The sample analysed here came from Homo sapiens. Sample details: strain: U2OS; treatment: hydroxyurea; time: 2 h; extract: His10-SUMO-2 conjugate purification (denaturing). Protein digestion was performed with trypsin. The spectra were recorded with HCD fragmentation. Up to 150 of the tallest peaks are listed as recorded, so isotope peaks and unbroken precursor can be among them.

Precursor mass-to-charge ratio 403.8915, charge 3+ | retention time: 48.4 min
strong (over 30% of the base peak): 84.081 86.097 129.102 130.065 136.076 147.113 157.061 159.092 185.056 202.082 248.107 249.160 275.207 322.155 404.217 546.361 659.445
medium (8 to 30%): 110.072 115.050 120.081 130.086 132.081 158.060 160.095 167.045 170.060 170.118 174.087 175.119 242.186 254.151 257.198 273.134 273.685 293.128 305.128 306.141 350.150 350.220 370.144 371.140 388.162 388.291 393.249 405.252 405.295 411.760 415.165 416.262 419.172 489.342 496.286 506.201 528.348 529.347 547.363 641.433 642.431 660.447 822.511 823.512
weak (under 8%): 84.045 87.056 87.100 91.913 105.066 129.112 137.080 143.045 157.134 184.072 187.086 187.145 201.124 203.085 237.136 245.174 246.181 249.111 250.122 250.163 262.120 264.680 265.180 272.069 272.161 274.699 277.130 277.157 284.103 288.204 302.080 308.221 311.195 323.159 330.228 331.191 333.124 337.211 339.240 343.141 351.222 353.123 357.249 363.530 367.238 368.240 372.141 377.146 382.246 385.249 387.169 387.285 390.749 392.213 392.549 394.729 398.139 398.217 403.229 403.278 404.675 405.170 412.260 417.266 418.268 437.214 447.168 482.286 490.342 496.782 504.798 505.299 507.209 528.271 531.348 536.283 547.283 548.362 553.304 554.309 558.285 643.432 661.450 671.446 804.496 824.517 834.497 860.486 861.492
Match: SNWYLGTIKK 99%
Formula: C57H88N14O15
Precursor mass error: -2.2 ppm
Share of listed intensity explained: 60%
Bond coverage: 8 of 9
Neutral mass: 1208.653 Da
Fragment annotation:
84.081	K-NH3 immonium
86.097	L/I immonium
87.056	N immonium
87.100	L/I immonium M+1
129.102	y1-H2O
130.086	y1-NH3
136.076	Y immonium
137.080	Y immonium M+1
147.113	y1
159.092	W immonium
160.095	W immonium M+1
174.087	a2
184.072	b2-H2O
185.056	b2-NH3
202.082	b2
203.085	b2 M+1
242.186	internal-IK
245.174	y4^2
249.160	internal-YL-CO
250.163	internal-YL-CO M+1
254.151	internal-LGT-H2O
257.198	y2-H2O
264.680	y5-H2O^2
272.161	internal-LGT
273.685	y5^2
275.207	y2
277.157	internal-YL
322.155	internal-WY-CO
323.159	internal-WY-CO M+1
330.228	y6^2
350.150	internal-WY
371.140	b3-NH3
372.141	b3-NH3 M+1
388.162	b3
388.291	y3
398.217	p-NH3^3
411.760	y7^2
412.260	y7^2 M+1
489.342	y4
496.286	y8-NH3^2
504.798	y8^2
505.299	y8^2 M+1
528.348	y5-H2O
529.347	y5-H2O M+1
546.361	y5
547.363	y5 M+1
548.362	y5 M+2
553.304	y9-NH3^2
641.433	y6-H2O
659.445	y6
660.447	y6 M+1
661.450	y6 M+2
804.496	y7-H2O
822.511	y7
823.512	y7 M+1
824.517	y7 M+2